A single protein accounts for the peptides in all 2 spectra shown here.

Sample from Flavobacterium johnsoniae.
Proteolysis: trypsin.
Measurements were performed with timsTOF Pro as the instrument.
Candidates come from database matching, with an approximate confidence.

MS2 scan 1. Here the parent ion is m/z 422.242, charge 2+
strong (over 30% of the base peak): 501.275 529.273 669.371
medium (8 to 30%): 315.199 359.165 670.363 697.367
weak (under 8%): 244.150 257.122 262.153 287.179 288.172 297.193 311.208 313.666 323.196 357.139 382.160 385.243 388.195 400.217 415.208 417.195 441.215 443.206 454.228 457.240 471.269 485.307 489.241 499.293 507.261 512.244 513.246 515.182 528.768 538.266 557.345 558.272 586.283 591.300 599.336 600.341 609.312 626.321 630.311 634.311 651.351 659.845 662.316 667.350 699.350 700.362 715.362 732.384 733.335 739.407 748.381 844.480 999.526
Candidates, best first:
1. SRN(deam)GLPAK (0.95)
What each peak is: 297.193 [y3-H2O]; 313.666 [b6++]; 315.199 [y3]; 359.165 [b3]; 485.307 [y5]; 501.275 [a5]; 512.244 [b5-NH3]; 529.273 [b5]; 600.341 [y6]; 626.321 [b6]; 669.371 [a7]; 697.367 [b7]; 739.407 [y7-NH3]

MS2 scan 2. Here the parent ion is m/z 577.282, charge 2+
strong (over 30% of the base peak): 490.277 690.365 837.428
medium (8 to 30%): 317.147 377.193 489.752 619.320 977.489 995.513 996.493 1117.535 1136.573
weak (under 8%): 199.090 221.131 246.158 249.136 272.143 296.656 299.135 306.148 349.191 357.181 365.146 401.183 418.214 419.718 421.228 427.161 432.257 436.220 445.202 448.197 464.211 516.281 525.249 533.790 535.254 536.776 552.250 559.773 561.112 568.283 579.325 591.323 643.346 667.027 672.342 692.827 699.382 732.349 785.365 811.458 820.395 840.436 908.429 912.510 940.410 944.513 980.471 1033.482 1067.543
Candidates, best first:
1. SAGTFAQ(deam)LMAR (0.90)
What each peak is: 246.158 [y2]; 299.135 [b4-H2O]; 306.148 [int. GTF]; 317.147 [b4]; 377.193 [y3]; 436.220 [a5]; 464.211 [b5]; 490.277 [y4]; 525.249 [y10-NH3++]; 535.254 [b6]; 568.283 [prec-H2O++]; 619.320 [y5]; 690.365 [y6]; 820.395 [y7-NH3]; 837.428 [y7]; 908.429 [b9]; 977.489 [y9-H2O]; 995.513 [y9]

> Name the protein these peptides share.
Large ribosomal subunit protein uL2 (rplB, A5FMZ7).

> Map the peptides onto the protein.
SAGTFAQLMAR (157-167), SRNGLPAK (246-253).

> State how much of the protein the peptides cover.
Residues covered: 19; residues in the protein: 274; coverage: 7%.